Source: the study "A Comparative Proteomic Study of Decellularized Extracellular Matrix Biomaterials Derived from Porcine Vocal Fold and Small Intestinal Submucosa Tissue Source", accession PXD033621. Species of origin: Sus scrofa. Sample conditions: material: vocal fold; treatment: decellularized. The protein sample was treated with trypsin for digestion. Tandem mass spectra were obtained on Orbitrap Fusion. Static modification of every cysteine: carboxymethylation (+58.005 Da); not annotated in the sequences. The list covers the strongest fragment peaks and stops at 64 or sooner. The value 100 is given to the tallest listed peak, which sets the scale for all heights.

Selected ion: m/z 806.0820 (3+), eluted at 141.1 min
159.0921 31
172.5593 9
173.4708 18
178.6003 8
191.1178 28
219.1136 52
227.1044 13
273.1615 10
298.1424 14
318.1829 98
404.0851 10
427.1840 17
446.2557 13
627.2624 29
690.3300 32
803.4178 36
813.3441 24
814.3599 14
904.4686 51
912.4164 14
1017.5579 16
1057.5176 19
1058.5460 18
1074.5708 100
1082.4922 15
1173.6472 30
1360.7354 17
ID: AFVIPEAEAEWVGLTLDEAVEK, fairly high, 90%
Modifications: none | Error: +1.3 ppm | Intensity explained: 79% | Cleavages seen: 10 of 21 | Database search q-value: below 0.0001 | Precursor neutral mass: 2415.224 Da | Residues whose order the peaks leave open: A1-F2, I4-E10, D17-E18, A19-K22
Peak assignments:
159.09 → W immonium
191.12 → a2
219.11 → b2
227.10 → internal-PE
298.14 → internal-PEA
318.18 → b3
427.18 → internal-PEAE
446.26 → y4
627.26 → internal-PEAEAE
690.33 → y6
803.42 → y7
904.47 → y8
1017.56 → y9
1057.52 → b10
1074.57 → y10
1173.65 → y11